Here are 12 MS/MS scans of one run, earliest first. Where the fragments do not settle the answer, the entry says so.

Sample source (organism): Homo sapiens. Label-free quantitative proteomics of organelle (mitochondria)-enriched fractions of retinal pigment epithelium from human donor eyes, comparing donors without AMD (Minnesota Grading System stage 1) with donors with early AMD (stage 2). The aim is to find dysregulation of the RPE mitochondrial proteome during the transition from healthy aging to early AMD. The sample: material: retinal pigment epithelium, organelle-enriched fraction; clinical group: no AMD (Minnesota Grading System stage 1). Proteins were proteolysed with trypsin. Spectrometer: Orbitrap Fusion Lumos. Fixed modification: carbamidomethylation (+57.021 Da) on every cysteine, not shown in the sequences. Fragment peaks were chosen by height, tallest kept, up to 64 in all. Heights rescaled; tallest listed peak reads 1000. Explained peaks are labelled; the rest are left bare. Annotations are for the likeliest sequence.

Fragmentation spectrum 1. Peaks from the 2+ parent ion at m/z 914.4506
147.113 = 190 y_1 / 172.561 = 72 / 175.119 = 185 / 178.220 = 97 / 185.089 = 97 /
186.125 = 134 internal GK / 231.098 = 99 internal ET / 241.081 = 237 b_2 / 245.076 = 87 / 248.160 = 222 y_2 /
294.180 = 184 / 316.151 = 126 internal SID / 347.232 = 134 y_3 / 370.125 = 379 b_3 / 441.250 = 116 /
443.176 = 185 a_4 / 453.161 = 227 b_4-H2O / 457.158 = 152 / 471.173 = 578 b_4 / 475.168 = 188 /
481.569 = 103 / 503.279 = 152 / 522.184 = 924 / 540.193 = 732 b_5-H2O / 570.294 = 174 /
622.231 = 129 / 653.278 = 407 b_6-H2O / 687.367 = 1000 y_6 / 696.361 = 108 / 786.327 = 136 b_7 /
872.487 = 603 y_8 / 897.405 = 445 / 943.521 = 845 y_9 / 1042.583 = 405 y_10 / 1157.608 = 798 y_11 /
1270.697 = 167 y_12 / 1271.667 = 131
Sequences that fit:
#1 [Glu->pyro-Glu]-EEETSIDVAGKPNEVTK	likely, 75%

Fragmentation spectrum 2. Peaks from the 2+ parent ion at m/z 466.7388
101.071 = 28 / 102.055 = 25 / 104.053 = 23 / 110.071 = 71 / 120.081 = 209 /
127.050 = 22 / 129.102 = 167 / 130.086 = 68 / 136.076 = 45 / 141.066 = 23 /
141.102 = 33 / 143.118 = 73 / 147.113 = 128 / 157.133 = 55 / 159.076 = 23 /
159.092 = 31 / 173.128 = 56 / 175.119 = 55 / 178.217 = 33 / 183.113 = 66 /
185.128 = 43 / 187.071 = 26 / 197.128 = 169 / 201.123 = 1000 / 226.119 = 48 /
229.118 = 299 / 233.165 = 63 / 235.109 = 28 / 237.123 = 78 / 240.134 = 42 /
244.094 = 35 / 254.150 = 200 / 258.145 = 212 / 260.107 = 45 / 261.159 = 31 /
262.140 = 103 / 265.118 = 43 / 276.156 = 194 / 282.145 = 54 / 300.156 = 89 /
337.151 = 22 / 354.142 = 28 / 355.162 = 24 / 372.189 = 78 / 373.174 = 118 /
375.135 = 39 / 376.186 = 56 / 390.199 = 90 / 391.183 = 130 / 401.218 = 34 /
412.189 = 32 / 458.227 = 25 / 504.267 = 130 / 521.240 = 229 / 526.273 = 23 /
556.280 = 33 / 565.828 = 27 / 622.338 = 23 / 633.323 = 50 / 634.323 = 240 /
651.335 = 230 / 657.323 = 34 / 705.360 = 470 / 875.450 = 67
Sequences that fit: none found

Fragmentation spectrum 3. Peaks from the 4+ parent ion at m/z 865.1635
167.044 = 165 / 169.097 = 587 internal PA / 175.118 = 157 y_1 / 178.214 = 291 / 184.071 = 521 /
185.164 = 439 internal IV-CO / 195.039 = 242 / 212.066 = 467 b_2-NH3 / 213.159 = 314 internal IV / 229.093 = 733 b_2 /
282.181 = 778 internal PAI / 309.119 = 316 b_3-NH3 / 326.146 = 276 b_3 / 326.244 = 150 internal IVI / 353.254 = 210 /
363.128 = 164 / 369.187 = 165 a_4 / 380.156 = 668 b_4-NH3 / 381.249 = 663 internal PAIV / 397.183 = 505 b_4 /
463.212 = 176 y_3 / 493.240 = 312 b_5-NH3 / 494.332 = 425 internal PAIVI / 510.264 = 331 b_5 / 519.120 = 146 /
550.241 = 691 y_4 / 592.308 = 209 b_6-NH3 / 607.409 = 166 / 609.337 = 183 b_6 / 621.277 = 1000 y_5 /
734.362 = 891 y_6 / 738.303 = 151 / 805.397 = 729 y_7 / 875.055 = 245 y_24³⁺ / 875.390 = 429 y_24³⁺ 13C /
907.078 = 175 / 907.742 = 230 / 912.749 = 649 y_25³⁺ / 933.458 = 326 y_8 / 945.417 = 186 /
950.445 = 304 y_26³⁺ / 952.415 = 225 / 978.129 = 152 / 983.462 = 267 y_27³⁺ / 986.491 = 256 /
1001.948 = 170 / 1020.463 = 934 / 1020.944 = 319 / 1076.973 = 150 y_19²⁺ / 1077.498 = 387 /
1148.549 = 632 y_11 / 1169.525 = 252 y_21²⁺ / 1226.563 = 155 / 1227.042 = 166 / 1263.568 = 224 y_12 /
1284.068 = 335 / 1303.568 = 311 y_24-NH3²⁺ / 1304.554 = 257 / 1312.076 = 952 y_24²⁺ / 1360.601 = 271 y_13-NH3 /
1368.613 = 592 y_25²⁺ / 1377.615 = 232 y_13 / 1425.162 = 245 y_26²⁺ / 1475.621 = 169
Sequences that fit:
#1 NNPAIVIIGNNGQIHYD[Dehydrated]HQNDGASQALASCQR	likely, 80%

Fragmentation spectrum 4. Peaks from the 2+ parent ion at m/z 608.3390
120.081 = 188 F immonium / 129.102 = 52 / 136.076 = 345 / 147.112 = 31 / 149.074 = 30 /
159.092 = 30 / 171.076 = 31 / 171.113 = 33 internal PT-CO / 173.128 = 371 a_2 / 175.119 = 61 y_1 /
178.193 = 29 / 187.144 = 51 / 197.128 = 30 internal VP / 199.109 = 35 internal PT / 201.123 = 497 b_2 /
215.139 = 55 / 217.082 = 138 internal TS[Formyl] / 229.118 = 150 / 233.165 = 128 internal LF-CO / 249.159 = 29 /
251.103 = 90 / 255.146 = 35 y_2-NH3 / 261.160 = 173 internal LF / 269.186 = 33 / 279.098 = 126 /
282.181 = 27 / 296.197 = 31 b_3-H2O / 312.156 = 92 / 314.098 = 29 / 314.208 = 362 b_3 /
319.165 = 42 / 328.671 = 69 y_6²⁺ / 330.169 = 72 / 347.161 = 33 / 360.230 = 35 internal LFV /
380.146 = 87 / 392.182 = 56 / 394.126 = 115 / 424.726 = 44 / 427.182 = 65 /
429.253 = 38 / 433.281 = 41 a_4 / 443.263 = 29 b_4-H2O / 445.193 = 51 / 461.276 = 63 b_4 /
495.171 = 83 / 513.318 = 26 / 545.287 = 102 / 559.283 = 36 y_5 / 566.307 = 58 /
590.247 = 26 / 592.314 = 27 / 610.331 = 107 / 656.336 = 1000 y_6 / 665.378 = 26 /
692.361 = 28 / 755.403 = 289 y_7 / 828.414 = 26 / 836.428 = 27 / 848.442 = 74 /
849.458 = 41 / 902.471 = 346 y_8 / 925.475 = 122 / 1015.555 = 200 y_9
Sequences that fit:
#1 SILFVPTS[Formyl]APR	toss-up, 60%
#2 SILFVPT[Formyl]SAPR	long shot, 25%
Positional isomers that this scan does not fully resolve.

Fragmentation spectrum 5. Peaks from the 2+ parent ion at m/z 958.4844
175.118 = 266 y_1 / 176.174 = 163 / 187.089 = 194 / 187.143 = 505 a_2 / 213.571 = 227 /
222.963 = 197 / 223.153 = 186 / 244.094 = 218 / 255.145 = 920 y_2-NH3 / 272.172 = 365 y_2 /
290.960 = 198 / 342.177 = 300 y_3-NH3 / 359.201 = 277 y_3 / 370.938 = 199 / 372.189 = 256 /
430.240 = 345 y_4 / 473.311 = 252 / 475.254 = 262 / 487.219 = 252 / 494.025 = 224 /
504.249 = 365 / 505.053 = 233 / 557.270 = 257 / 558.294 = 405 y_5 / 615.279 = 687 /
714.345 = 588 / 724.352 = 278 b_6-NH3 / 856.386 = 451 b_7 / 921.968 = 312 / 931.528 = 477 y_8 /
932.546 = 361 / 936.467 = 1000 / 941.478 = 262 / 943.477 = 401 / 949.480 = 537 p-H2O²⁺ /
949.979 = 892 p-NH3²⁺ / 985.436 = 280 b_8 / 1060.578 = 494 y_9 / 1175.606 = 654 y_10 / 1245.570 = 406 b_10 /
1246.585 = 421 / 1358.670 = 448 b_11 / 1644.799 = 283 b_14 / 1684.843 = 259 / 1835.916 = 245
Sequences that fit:
#1 TLD[Dehydrated]SWRDEFLIQASPR	toss-up, 50%
#2 T[Dehydrated]LDSWRDEFLIQASPR	long shot, 20%
#3 TLDS[Dehydrated]WRDEFLIQASPR	long shot, 15%
Positional isomers that this scan does not fully resolve.

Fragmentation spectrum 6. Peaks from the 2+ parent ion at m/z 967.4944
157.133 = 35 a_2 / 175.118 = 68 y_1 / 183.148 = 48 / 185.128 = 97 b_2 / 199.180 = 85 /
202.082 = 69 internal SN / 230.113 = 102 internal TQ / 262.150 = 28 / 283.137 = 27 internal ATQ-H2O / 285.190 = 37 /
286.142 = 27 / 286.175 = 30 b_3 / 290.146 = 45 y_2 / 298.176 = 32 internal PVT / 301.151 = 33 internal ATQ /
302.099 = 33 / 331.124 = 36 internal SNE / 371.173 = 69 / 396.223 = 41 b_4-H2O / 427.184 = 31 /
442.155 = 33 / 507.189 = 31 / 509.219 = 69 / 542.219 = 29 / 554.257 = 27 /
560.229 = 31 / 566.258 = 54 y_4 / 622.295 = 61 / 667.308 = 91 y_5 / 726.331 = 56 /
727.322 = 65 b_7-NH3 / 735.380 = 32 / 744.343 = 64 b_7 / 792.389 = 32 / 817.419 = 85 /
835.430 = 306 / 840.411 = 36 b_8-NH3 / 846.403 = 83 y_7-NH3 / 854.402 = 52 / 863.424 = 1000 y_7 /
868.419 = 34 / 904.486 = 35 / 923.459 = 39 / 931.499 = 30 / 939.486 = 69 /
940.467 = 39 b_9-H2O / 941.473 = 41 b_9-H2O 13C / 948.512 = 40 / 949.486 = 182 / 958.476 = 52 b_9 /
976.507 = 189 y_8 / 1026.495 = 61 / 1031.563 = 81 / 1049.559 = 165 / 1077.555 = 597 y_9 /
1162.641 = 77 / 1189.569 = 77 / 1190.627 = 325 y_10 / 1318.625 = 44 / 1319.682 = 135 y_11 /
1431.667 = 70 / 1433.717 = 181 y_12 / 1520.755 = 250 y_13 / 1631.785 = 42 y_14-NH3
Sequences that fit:
#1 LATQSNEITIPVTFES[Formyl]R	very likely, 85%

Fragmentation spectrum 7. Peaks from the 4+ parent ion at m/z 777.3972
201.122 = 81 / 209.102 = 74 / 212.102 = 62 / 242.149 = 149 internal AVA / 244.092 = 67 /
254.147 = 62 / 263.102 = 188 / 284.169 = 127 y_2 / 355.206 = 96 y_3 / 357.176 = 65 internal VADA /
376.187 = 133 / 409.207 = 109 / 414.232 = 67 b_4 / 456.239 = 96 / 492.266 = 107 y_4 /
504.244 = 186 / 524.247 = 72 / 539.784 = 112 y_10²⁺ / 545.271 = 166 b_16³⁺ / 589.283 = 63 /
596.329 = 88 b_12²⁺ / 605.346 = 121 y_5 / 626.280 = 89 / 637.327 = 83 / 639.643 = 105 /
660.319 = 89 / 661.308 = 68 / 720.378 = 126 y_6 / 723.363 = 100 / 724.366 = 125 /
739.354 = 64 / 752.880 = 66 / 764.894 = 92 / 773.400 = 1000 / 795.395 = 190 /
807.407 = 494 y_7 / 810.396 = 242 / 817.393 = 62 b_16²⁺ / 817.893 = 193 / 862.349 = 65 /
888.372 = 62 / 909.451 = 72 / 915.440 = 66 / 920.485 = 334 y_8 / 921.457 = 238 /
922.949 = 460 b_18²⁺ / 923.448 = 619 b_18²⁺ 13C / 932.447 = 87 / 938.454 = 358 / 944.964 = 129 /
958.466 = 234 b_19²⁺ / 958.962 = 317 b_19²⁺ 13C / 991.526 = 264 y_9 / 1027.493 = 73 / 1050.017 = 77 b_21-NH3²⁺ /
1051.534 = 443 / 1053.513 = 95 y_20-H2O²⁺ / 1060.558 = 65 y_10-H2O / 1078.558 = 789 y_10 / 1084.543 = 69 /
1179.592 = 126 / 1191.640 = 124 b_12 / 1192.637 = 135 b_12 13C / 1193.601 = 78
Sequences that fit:
#1 KVADALTNAVAHVD[Dehydrated]DMPNALSALSDLHAHK	long shot, 10%
#2 KVADALTNAVAHVDD[Dehydrated]MPNALSALSDLHAHK	long shot, 10%
#3 KVADALT[Dehydrated]NAVAHVDDMPNALSALSDLHAHK	long shot, 10%
Positional isomers that this scan does not fully resolve.

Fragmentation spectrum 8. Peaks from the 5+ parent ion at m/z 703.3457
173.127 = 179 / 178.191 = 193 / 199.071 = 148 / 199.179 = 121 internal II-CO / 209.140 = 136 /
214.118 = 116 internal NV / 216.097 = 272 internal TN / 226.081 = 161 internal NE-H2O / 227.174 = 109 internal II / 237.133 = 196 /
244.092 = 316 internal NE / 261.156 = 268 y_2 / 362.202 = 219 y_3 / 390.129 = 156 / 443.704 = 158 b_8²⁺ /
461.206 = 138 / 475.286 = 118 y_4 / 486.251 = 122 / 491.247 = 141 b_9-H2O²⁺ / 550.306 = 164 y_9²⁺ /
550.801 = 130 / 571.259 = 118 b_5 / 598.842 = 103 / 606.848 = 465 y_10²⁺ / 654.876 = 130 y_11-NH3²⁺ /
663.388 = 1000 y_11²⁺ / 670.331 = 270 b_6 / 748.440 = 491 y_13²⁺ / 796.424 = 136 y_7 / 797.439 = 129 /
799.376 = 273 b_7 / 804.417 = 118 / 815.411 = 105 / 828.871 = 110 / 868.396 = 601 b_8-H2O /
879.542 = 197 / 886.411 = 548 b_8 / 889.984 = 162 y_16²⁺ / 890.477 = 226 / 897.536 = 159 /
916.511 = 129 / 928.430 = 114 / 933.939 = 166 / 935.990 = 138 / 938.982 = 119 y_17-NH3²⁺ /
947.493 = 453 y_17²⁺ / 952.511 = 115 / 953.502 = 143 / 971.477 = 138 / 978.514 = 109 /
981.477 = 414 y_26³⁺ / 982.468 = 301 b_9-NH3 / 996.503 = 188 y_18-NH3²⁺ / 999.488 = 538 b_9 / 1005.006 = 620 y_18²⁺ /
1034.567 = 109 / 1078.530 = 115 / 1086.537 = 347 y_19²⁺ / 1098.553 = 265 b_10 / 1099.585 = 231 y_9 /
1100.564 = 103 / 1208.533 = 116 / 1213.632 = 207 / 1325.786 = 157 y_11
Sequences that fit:
#1 FAHTNVESLVNEYDDN[Ammonia-loss]GEGIILFRPSHLTNK	likely, 70%

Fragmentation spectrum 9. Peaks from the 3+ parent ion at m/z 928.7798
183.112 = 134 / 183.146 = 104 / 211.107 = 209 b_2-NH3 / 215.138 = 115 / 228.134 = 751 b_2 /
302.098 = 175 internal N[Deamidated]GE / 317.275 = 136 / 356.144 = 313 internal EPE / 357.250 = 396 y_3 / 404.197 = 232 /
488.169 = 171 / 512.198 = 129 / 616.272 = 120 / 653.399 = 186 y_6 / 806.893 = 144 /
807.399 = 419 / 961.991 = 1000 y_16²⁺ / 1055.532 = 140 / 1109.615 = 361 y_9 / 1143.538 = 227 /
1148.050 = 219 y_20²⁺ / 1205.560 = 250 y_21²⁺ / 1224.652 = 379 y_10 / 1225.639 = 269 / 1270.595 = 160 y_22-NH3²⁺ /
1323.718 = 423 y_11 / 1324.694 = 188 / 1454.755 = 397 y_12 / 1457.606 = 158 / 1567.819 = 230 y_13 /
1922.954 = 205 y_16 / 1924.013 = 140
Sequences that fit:
#1 LNFN[Deamidated]GEGEPEELMVDNWRPAQPLK	toss-up, 40%

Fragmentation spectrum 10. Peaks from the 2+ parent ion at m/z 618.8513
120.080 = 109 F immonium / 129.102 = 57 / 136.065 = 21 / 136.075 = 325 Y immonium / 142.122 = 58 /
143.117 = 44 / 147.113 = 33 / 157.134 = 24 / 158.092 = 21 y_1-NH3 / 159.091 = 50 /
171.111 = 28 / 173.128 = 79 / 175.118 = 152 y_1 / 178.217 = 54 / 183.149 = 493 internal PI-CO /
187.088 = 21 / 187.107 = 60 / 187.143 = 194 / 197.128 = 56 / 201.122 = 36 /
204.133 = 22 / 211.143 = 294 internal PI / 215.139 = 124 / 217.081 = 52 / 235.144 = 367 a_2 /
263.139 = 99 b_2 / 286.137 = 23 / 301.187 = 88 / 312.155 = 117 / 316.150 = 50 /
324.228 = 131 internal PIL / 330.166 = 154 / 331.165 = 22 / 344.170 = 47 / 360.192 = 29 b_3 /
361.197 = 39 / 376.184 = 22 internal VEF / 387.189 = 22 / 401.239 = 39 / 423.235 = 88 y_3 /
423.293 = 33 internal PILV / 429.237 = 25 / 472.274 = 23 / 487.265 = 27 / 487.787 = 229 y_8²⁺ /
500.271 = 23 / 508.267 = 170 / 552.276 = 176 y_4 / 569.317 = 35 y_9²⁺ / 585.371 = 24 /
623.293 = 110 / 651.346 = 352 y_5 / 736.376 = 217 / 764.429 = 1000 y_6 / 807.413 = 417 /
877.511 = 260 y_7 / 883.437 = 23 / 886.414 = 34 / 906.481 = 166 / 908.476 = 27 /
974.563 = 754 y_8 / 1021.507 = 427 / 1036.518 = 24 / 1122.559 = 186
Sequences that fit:
#1 VYPILVEFTR	near certain, 99%

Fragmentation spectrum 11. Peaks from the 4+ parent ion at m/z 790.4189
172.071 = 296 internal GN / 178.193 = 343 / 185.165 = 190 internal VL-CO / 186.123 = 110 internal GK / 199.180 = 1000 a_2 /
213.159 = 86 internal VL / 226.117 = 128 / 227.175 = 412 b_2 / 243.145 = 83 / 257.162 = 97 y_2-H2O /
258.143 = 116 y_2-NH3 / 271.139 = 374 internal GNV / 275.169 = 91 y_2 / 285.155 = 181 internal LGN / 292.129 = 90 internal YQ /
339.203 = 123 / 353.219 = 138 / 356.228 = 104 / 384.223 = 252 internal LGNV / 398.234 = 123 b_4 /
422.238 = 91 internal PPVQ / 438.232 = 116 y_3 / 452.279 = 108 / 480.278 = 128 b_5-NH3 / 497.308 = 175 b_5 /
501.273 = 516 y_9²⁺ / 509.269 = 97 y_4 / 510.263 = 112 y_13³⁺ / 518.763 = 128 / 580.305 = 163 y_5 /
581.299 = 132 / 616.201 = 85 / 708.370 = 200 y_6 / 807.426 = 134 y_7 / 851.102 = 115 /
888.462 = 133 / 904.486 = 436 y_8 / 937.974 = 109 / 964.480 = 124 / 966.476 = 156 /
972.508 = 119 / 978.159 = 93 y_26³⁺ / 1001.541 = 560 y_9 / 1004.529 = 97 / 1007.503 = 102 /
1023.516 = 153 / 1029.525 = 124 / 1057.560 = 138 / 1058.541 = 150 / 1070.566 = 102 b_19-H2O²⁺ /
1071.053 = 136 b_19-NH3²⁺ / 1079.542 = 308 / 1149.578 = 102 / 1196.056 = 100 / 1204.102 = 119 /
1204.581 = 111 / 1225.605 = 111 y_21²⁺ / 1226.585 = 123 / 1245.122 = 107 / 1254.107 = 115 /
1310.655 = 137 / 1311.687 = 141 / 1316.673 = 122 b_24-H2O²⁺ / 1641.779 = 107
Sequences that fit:
#1 LLGNVLVCVLAHHFGKEFTPPVQAAYQK with a sodium ion in place of a proton (+21.982 Da); the site is not settled	toss-up, 40%

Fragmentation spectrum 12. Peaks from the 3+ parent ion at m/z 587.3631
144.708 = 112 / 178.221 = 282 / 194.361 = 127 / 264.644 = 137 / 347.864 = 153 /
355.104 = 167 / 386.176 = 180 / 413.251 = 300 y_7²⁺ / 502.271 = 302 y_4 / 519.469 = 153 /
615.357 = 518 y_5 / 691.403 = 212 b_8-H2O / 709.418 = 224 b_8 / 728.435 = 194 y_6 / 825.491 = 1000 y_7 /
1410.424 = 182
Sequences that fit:
#1 GPIGVTLALLPLLQQAR	very likely, 90%